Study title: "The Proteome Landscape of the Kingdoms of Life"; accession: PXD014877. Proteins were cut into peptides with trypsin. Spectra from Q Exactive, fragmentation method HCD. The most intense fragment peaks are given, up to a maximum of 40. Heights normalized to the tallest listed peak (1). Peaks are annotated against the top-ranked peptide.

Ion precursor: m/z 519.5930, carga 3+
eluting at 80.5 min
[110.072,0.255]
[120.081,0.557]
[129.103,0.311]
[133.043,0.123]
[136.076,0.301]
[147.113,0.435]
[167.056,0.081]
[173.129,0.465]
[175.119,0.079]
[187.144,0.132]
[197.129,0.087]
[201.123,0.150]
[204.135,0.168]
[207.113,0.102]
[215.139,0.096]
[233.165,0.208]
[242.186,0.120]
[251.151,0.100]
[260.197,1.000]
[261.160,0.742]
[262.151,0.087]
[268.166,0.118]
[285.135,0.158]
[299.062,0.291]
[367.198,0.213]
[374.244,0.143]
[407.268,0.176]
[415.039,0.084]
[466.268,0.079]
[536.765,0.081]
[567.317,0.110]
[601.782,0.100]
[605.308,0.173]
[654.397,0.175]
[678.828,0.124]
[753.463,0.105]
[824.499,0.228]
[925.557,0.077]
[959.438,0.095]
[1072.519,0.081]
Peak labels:
imm. H: 110.072
imm. F: 120.081
imm. C(cam): 133.043
a2: 173.129
y1: 175.119
b2: 201.123
y2: 262.151
y9(2+): 536.765
y11(2+): 678.828
y8: 959.438
y9: 1072.519
Top candidate: TVFHLC(+57.02)GHTLESR
Chance of being right: 80%
Lower-ranked matches: nothing close
Observed mass: 1555.757 Da